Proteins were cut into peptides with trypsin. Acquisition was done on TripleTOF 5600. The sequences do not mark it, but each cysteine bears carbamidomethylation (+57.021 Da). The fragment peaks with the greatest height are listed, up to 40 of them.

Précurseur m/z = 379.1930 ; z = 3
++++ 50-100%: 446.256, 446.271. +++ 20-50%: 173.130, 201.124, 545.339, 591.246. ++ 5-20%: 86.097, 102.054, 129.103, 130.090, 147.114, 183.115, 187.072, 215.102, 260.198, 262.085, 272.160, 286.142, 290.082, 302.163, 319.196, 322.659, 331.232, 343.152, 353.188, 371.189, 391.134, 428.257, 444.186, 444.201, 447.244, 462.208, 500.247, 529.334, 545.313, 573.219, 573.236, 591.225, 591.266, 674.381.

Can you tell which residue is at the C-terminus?
Lysine, K.

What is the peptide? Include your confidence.
VTNM[Oxidation]EVALDK
Match confidence: confident, 98%

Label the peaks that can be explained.
imm. L/I at 86.097 | y1-18 at 129.103 | y1 at 147.114 | a2 at 173.130 | b2-18 at 183.115 | b2 at 201.124 | int. NM[Oxidation]E at 391.134 | y4-18 at 428.257 | b4-18 at 444.186 | y4 at 446.256 | b4 at 462.208 | y5 at 545.339 | b5-18 at 573.236 | b5 at 591.246 | y6 at 674.381

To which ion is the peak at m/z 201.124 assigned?
m/z 201.124 = b2; the first 2 residues (VT), charge 1+.